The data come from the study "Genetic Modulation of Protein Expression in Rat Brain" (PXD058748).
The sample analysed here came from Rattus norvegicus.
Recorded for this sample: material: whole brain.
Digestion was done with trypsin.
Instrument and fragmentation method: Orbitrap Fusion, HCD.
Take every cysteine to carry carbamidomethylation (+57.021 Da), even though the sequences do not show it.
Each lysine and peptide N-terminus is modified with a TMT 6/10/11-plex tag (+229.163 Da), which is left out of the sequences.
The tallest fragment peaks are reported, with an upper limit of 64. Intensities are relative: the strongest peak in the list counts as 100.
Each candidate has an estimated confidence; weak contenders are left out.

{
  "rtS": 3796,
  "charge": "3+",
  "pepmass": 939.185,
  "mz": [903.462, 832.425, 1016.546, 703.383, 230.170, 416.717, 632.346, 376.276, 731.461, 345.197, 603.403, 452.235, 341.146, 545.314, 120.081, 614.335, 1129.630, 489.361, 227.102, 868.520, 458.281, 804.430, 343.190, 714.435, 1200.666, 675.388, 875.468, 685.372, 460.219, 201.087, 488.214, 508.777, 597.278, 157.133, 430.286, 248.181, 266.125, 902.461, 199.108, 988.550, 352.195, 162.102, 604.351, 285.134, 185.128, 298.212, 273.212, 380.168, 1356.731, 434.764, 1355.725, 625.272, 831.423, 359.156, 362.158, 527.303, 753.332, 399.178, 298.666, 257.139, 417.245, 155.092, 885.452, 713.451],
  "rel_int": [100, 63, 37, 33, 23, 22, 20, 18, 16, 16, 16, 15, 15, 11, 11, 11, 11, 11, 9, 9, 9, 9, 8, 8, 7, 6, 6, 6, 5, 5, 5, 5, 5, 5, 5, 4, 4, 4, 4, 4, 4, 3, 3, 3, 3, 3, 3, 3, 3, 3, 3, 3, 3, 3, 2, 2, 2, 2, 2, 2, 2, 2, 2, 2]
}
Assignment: DLSSAEAILALFPENFHQNLK (prob. 0.99)
Chemical formula: C123[13C]8H205N29[15N]2O37
Bonds covered: 16 of 20
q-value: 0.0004
Residues whose order the peaks leave open: L11-F12, P13-F16
Peak labels: b7 = 903.462 | b6 = 832.425 | b8 = 1016.546 | b5 = 703.383 | cleaved tag = 230.170 | b4 = 632.346 | y1 = 376.276 | y4 = 731.461 | b1 = 345.197 | y3 = 603.403 | internal PEN = 341.146 | b3 = 545.314 | imm. F = 120.081 | b4-H2O = 614.335 | b9 = 1129.630 | y2 = 489.361 | internal PE = 227.102 | y5 = 868.520 | b2 = 458.281 | a6 = 804.430 | y4-NH3 = 714.435 | b10 = 1200.666 | a5 = 675.388 | a7 = 875.468 | b5-H2O = 685.372 | internal AE = 201.087 | internal FPEN = 488.214 | internal AI-CO = 157.133 | a2 = 430.286 | internal HQ = 266.125 | internal PE-CO = 199.108 | a8 = 988.550 | a4 = 604.351 | internal FH = 285.134 | internal AI = 185.128 | internal AIL = 298.212 | internal HQN = 380.168 | y9 isotope = 1356.731 | y5++ = 434.764 | y9 = 1355.725 | internal PENFH = 625.272 | internal SAEA = 359.156 | b3-H2O = 527.303 | internal PENFHQ = 753.332 | internal NFH = 399.178 | internal FH-CO = 257.139 | b7-H2O = 885.452 | y4-H2O = 713.451